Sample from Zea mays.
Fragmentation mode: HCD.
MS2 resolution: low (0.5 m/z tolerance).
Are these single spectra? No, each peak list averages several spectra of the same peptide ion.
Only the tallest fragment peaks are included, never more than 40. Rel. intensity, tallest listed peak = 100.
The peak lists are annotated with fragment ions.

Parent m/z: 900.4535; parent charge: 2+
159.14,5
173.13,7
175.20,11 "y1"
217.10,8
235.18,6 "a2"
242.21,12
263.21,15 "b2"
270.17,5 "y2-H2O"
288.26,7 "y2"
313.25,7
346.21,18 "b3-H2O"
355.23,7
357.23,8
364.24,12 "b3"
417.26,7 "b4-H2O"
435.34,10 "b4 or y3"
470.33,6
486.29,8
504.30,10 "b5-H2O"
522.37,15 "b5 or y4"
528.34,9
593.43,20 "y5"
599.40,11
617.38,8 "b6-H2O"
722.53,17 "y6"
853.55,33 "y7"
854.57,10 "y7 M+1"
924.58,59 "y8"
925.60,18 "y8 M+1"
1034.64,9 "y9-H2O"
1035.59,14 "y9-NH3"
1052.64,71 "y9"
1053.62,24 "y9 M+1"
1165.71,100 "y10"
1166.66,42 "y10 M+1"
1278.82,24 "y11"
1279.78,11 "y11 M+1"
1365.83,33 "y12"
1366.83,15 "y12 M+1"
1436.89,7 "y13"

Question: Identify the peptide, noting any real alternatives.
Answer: FDTASILQAMEASFLR, probability 0.99

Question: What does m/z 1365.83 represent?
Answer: The peak at m/z 1365.83 is the ion y12, which here means the last 12 residues (SILQAMEASFLR), charge 1+.

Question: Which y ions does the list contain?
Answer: y1, y2, y5, y6, y7, y8, y9, y10, y11, y12 and y13.